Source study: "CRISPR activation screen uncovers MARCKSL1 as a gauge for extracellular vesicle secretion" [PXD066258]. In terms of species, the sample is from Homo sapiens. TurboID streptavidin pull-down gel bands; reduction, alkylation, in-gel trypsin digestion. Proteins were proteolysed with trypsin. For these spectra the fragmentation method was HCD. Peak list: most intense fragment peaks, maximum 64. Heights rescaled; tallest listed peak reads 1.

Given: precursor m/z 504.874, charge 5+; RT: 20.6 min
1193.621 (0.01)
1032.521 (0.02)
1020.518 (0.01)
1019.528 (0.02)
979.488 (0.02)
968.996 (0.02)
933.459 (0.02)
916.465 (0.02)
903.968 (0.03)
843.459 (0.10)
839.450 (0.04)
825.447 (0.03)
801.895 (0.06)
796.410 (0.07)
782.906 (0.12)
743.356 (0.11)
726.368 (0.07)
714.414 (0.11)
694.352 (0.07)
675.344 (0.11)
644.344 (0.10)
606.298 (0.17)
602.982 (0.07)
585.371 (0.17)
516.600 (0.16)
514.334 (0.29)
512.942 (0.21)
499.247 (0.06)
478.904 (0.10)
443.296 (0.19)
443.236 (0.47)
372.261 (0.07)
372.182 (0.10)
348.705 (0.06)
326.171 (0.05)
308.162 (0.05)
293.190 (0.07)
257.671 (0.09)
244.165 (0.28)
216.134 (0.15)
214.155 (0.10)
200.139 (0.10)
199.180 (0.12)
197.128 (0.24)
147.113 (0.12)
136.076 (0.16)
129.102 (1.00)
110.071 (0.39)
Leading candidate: SKGEGRPPEKPSSNLLEEAAAKPK - firm
Elemental formula: C108H182N32O37 | Bond coverage: 12 of 23 | Protein match: [F-actin]-monooxygenase MICAL3 (MICAL3, Q7RTP6) | Taxon: Homo sapiens | Neutral mass: 2519.334 Da | Order not shown by the fragments: S1-K2, G3-R6, P7-N14
Fragment ions:
  129.10 y1-H2O
  147.11 y1
  216.13 b2
  244.17 y2
  257.67 y5++
  293.19 y6++
  308.16 b6++
  348.71 y7-H2O++
  372.26 y3
  443.30 y4
  499.25 int(PSSNL)
  514.33 y5
  585.37 y6
  602.98 b17+++
  714.41 y7
  726.37 b14++
  782.91 b15++
  825.45 y8-H2O
  839.45 b16++
  843.46 y8
  903.97 b17++